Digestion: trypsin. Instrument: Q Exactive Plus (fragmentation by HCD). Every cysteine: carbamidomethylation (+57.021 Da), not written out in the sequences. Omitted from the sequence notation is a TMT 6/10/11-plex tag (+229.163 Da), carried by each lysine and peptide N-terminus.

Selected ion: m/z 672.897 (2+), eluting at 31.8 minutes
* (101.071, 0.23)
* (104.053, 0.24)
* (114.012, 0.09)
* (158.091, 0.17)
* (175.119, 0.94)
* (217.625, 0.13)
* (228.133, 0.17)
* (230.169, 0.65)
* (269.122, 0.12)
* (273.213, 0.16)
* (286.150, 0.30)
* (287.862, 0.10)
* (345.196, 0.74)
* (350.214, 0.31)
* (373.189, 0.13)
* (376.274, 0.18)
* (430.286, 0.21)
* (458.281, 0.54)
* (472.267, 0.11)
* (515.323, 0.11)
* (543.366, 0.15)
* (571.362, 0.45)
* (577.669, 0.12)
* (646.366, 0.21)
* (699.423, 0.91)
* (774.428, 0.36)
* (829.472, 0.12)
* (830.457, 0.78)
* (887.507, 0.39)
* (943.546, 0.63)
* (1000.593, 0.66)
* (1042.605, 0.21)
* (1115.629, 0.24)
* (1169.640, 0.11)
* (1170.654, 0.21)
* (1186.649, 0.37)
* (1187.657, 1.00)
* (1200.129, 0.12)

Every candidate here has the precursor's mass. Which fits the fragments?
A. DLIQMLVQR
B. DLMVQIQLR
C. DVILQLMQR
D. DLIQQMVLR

Which one? A, DLIQMLVQR. Matched ions (b and y): 14 for A, 6 for B, 5 for C and 10 for D.

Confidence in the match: 99%
Peaks accounted for: 101.071 -> Q immonium; 104.053 -> M immonium; 158.091 -> y1-NH3+; 175.119 -> y1+; 228.133 -> VQ internal; 230.169 -> cleaved tag; 286.150 -> y2-NH3+; 345.196 -> b1+; 373.189 -> IQM internal; 430.286 -> a2+; 458.281 -> b2+; 515.323 -> y4+; 543.366 -> a3+; 571.362 -> b3+; 646.366 -> y5+; 699.423 -> b4+; 774.428 -> y6+; 830.457 -> b5+; 887.507 -> y7+; 943.546 -> b6+; 1000.593 -> y8+; 1042.605 -> b7+; 1170.654 -> b8+